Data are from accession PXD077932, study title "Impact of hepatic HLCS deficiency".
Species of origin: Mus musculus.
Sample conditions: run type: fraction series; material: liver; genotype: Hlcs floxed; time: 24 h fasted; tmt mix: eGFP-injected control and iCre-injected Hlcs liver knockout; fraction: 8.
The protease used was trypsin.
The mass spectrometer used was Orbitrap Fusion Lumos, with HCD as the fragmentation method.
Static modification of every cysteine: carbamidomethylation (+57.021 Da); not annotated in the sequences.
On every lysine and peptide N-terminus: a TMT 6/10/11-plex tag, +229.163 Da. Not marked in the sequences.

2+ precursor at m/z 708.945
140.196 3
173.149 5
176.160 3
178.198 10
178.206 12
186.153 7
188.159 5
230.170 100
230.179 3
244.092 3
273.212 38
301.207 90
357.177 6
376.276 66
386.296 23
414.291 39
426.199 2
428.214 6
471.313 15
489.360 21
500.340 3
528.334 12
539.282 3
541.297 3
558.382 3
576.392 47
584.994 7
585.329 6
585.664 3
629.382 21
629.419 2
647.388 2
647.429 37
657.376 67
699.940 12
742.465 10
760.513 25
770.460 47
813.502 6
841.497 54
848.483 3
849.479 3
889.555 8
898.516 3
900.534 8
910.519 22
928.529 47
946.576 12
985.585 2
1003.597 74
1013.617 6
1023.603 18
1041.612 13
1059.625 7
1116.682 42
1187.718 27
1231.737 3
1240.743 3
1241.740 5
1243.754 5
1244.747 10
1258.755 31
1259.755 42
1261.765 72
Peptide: AIGGELASIK [99%]
Chemical formula: C58[13C]8H115N13[15N]2O18; Share of listed intensity explained: 77%; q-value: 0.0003; Protein: Macrophage mannose receptor 1 (Mrc1, Q61830); Species: Mus musculus
Interpreted peaks: 376.276 = y1 +K, 489.360 = y2 +I, 576.392 = y3 +S, 647.429 = y4 +A, 760.513 = y5 +L, 889.555 = y6 +E, 946.576 = y7 +G, 1003.597 = y8 +G, 1116.682 = y9 +I, 301.207 = b1 +A, 414.291 = b2 +I, 471.313 = b3 +G, 528.334 = b4 +G, 657.376 = b5 +E, 770.460 = b6 +L, 841.497 = b7 +A, 928.529 = b8 +S, 1041.612 = b9 +I, 558.382 = y3-18, 629.419 = y4-18, 985.585 = y8-18, 910.519 = b8-18, 1023.603 = b9-18, 273.212 = a1, 386.296 = a2, 500.340 = a4, 629.382 = a5, 742.465 = a6, 813.502 = a7, 900.534 = a8, 1013.617 = a9, 699.940 = p-18^2, 244.092 = internal-GGE, 357.177 = internal-IGGE, 230.170 = whole tag